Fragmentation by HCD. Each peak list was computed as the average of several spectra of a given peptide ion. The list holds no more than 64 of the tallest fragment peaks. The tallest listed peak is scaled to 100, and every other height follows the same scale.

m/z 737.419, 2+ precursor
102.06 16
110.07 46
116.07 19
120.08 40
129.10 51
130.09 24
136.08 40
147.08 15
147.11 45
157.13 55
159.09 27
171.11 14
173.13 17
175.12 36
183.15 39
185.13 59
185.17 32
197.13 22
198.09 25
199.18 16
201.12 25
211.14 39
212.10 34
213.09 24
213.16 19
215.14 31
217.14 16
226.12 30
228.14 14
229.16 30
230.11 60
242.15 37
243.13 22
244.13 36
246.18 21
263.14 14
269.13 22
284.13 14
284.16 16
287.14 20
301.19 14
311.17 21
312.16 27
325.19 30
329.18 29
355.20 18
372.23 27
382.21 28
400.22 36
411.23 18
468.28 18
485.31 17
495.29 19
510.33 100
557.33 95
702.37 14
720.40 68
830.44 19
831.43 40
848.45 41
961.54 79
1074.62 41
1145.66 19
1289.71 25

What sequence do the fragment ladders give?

Neutral precursor mass: 1472.823 Da, from m/z 737.419 at charge 2+.

Here is the y series, read from the C-terminus and starting from water plus a proton (19.018):
y1 147.11: +128.09 = K
y2 246.18: +99.07 = V
y 557.33: +311.15 = residues left unassigned
y 720.40: +163.07 = Y
y 848.45: +128.05 = Q
y 961.54: +113.09 = L/I
y 1074.62: +113.08 = L/I
y 1145.66: +71.04 = A
y 1289.71: +144.05 = a gap (could be G + S, in either order)
Gap between the last y ion and the whole peptide (MH+): 184.12 = a gap (could be A + L/I, in either order)

Series: b; read from: N-terminus; start: a proton (1.007):
b2 185.13: +184.12 = a gap (could be A + L/I, in either order)
b3 242.15: +57.02 = G
b4 329.18: +87.03 = S
b5 400.22: +71.04 = A

Putting the steps together: [184.12 Da]GSALLQY[311.15 Da]VK. This is not a full sequence. L is written for L/I.

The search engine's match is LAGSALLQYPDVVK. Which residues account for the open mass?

LA accounts for the 184.12 gap (calc. 184.121).
PDV accounts for the 311.15 gap (calc. 311.148).
Peptide mass: 1472.824 Da (calculated).

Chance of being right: 99%
Ion assignments: 129.10 y1-H2O; 130.09 y1-NH3; 136.08 imm(Y); 147.11 y1; 157.13 a2; 185.13 b2; 213.09 int. PD; 229.16 y2-NH3; 242.15 b3; 246.18 y2; 287.14 int. AGSA; 301.19 a4; 311.17 b4-H2O; 312.16 int. PDV; 329.18 b4; 372.23 a5; 382.21 b5-H2O; 400.22 b5; 411.23 int. PDVV; 495.29 b6-H2O; 557.33 y5; 720.40 y6; 830.44 y7-H2O; 831.43 y7-NH3; 848.45 y7; 961.54 y8; 1074.62 y9; 1145.66 y10; 1289.71 y12